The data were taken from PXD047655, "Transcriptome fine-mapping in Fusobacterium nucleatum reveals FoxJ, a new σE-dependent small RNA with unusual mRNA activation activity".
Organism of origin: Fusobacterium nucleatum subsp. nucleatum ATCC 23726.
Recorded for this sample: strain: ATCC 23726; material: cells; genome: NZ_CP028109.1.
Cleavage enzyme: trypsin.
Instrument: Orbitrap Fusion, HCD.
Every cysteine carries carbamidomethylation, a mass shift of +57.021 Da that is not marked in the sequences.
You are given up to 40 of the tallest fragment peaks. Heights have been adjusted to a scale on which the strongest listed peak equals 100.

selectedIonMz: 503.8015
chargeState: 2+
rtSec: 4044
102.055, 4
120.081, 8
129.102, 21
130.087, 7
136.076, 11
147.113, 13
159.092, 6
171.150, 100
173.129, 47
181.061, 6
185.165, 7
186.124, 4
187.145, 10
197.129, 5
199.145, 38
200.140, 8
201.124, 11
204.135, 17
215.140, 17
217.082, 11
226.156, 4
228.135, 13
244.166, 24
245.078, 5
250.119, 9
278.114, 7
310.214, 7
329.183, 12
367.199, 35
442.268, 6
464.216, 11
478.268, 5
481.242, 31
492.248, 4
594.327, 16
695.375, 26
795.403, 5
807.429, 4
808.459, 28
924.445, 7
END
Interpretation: VVLTINYGK - confident
Modifications: none; Formula: C47H79N11O13; Precursor mass error: +2.5 ppm; Backbone bonds with an ion: 7 of 8; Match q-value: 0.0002; Source protein: Putative cysteine--tRNA ligase (HMPREF0397_0698, D5RBW3); Protein positions: 108-116; Organism: Fusobacterium nucleatum
Fragment assignments: y1 = 147.113, y2 = 204.135, y3 = 367.199, y4 = 481.242, y5 = 594.327, y6 = 695.375, y7 = 808.459, b2 = 199.145, y1-H2O = 129.102, y1-NH3 = 130.087, y2-H2O = 186.124, y4-NH3 = 464.216, a2 = 171.150, internal LT-CO = 187.145, internal LT-H2O = 197.129, internal IN-CO = 200.140, internal LT = 215.140, internal IN = 228.135, internal NY-CO = 250.119, internal NY = 278.114, internal TIN = 329.183, internal LTIN = 442.268, internal TINY = 492.248, Y immonium = 136.076